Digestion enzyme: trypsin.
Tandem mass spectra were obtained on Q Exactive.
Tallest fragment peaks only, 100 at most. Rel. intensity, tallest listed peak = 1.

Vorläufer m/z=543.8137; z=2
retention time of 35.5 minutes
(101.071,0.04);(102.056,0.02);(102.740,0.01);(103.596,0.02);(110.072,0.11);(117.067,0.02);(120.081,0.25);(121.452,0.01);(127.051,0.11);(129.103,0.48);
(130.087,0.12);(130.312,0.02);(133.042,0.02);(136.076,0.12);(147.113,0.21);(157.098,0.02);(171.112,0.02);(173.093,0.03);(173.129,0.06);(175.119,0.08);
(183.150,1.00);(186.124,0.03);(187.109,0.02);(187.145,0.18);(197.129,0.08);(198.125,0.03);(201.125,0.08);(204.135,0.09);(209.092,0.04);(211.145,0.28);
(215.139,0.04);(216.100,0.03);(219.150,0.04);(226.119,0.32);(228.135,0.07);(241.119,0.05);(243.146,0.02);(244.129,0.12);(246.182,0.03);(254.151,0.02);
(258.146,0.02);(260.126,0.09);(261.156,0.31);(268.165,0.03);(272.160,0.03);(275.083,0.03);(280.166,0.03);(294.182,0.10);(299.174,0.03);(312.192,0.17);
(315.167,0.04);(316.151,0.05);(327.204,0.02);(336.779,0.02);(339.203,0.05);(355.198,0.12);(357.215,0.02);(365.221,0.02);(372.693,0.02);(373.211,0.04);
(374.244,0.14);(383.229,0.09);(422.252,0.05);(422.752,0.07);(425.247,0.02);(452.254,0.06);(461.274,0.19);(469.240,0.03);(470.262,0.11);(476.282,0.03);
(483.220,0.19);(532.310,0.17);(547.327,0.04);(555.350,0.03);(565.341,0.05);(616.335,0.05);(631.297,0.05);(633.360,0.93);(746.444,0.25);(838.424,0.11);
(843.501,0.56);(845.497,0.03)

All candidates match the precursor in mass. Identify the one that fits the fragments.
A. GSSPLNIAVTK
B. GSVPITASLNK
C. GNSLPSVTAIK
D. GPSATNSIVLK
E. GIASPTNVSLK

Option B: GSVPITASLNK. Matched b and y ions stand at 1 for A, 10 for B, 2 for C, 2 for D and 2 for E.

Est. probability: 0.99
Identified fragments:
m/z 117.07: a2
m/z 127.05: b2-18
m/z 129.10: y1-18
m/z 130.09: y1-17
m/z 147.11: y1
m/z 173.09: int(TA)
m/z 173.13: int(SL-28)
m/z 183.15: int(PI-28)
m/z 187.11: int(SV)
m/z 187.15: int(IT-28)
m/z 197.13: int(VP)
m/z 201.13: int(SL)
m/z 211.15: int(PI)
m/z 215.14: int(IT)
m/z 226.12: b3-18
m/z 228.14: int(LN)
m/z 243.15: y2-18
m/z 244.13: b3
m/z 254.15: int(ASL-18)
m/z 258.15: y5-17^2+
m/z 260.13: int(TAS)
m/z 261.16: y2
m/z 272.16: int(ASL)
m/z 294.18: int(PIT-18)
m/z 312.19: int(PIT)
m/z 315.17: int(SLN)
m/z 357.22: y3-17
m/z 373.21: int(ITAS)
m/z 374.24: y3
m/z 383.23: int(PITA)
m/z 422.25: y8^2+
m/z 461.27: y4
m/z 470.26: int(PITAS)
m/z 532.31: y5
m/z 616.34: y6-17
m/z 633.36: y6
m/z 746.44: y7
m/z 843.50: y8